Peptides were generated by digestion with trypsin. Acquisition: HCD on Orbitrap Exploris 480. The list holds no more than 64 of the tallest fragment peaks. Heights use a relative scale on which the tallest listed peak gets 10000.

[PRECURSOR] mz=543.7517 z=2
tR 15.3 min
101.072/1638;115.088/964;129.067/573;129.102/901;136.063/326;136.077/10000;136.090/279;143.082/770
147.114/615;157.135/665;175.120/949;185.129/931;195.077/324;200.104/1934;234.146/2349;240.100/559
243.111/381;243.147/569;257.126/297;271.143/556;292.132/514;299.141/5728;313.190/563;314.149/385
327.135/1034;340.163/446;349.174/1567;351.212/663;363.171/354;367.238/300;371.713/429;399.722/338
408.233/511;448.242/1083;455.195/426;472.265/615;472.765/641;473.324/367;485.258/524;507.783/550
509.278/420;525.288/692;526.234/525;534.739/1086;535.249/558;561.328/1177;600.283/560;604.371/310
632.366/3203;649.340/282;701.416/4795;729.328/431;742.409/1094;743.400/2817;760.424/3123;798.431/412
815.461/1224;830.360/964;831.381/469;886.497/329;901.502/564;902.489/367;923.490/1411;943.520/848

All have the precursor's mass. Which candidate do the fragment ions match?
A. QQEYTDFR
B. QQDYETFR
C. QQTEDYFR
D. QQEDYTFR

The peptide is QQTEDYFR (C). The counts of b and y ions that match are 3 for A, 3 for B, 6 for C and 3 for D.

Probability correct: 0.99
What each peak is: 101.072: a1, 136.077: Y immonium, 175.120: y1, 240.100: b2-NH3, 257.126: b2, 292.132: y4-NH3^2, 340.163: b3-H2O, 485.258: y3, 534.739: parent-H2O^2, 600.283: y4, 729.328: y5, 830.360: y6
Looks chimeric with: YYQALVDSK (2+, m/z 543.78): 147.114: y1, 234.146: y2, 327.135: b2, 349.174: y3, 448.242: y4, 455.195: b3, 526.234: b4, 561.328: y5, 632.366: y6, 760.424: y7, 923.490: y8